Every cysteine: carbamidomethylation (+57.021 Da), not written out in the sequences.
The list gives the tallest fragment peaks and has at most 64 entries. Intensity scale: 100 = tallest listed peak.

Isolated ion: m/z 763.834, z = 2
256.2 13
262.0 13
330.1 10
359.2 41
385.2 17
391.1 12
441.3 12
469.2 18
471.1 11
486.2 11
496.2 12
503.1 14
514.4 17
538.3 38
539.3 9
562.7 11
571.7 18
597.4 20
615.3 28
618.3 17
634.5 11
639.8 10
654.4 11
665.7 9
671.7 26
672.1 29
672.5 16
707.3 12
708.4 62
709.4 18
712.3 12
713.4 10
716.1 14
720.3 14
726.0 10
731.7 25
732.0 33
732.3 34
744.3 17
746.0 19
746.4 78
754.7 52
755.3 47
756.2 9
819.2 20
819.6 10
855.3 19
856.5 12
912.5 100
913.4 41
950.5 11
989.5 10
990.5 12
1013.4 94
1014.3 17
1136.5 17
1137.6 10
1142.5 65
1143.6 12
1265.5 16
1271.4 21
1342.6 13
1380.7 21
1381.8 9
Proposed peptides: {"LAAEETGM[Oxidation]GLM[Oxidation]EDK": "near certain, 99%"}
Modified residues: oxidation on M8 and oxidation on M11 | Chemical formula: C61H103N15O26S2 | Calculated mass: 1525.6640 Da | Intensity explained: 60% | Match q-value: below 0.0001 | Neutral mass: 1525.653 Da
Peak annotations: [(256.2, "b_3"), (262.0, "y_2"), (385.2, "b_4"), (391.1, "y_3"), (486.2, "a_5"), (496.2, "b_5-H2O"), (514.4, "b_5"), (538.3, "y_4"), (539.3, "y_4 iso1"), (571.7, "y_10 2+"), (597.4, "b_6-H2O"), (615.3, "b_6"), (654.4, "b_7-H2O"), (672.1, "b_7 or y_12 2+"), (707.3, "y_13 2+"), (708.4, "y_6"), (709.4, "y_6 iso1"), (754.7, "parent-H2O 2+"), (819.2, "b_8"), (855.3, "y_7"), (912.5, "y_8"), (913.4, "y_8 iso1"), (989.5, "b_10"), (1013.4, "y_9"), (1014.3, "y_9 iso1"), (1136.5, "b_11"), (1137.6, "b_11 iso1"), (1142.5, "y_10"), (1143.6, "y_10 iso1"), (1265.5, "b_12"), (1271.4, "y_11"), (1342.6, "y_12"), (1380.7, "b_13"), (1381.8, "b_13 iso1")]

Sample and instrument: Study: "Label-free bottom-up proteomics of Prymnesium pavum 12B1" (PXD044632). organism=Prymnesium parvum. Conditions of this sample: strain: 12B1; material: lyophilized cell pellet; extract: tryptic peptides (urea/SDS lysate). The proteins underwent trypsin digestion. Precursors were fragmented using CID; instrument: Orbitrap Fusion. Fragment tolerance: 0.5 m/z.